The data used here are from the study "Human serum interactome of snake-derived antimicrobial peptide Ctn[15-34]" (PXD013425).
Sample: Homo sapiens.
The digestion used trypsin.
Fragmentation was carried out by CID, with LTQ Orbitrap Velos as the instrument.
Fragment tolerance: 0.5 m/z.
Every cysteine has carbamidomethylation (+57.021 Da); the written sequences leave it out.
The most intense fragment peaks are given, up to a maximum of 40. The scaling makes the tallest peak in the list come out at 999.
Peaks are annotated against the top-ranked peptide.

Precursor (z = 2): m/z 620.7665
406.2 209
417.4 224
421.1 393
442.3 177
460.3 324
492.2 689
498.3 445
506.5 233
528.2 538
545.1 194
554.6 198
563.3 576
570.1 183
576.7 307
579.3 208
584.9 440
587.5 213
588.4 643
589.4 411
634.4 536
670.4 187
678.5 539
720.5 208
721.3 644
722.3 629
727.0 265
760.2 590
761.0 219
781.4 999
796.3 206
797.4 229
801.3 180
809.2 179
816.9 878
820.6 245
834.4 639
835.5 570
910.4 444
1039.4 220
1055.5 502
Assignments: [(421.1, "y3"), (492.2, "y4"), (563.3, "y5"), (634.4, "y6"), (781.4, "y7"), (910.4, "y8"), (1039.4, "y9"), (460.3, "b4"), (678.5, "b6"), (820.6, "b8"), (442.3, "b4-H2O"), (579.3, "a5")]
First choice: NSEEFAAAMS[+27.9949]R
Certainty: fairly confident
Calculated mass: 1239.5190 Da; Cleavages seen: 7 of 10; From protein: Apolipoprotein B-100 (APOB, P04114); Protein positions: 118-128; Protein's organism: Homo sapiens; Observed mass: 1239.518 Da